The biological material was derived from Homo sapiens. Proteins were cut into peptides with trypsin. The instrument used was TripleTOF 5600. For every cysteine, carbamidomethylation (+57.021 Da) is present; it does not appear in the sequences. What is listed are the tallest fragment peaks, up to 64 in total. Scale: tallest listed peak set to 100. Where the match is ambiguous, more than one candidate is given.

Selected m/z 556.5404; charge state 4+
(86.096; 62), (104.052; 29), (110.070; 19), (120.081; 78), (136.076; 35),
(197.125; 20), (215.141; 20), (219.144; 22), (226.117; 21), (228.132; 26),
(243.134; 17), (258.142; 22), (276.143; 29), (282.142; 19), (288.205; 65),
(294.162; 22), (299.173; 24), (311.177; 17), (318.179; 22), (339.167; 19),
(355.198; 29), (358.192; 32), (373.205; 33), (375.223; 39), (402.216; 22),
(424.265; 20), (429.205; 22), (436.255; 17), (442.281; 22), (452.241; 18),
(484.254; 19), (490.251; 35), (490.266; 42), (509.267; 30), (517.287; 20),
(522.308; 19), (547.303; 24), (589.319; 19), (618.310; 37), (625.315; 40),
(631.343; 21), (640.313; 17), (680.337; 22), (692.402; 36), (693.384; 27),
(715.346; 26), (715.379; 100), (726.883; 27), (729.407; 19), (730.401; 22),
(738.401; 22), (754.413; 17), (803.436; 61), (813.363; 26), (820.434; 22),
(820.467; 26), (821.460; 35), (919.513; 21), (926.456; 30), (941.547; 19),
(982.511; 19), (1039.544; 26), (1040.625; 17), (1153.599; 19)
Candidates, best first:
1) ELGGLGMLSMGHVLIPQSDLR | 90%
Modified residues: none; Elemental formula: C96H163N27O29S2; Theoretical neutral mass: 2222.1551 Da; Matched intensity: 34%; Bond coverage: 8 of 20; Neutral mass: 2222.132 Da; Order not fixed by the main ion series: E1-L2, G3-L8, S9-H12, S18-D19, L20-R21
Matched peaks: imm L/I 86.096; imm M 104.052; imm H 110.070; a2 215.141; b2 243.134; b3-18 282.142; y2 288.205; b4-18 339.167; y6^2 358.192; y4 490.266; b6-18 509.267; b7-18 640.313; y6 715.379; y13^2 726.883; b16^2 803.436; y8 941.547; y19-17^2 982.511; y9 1040.625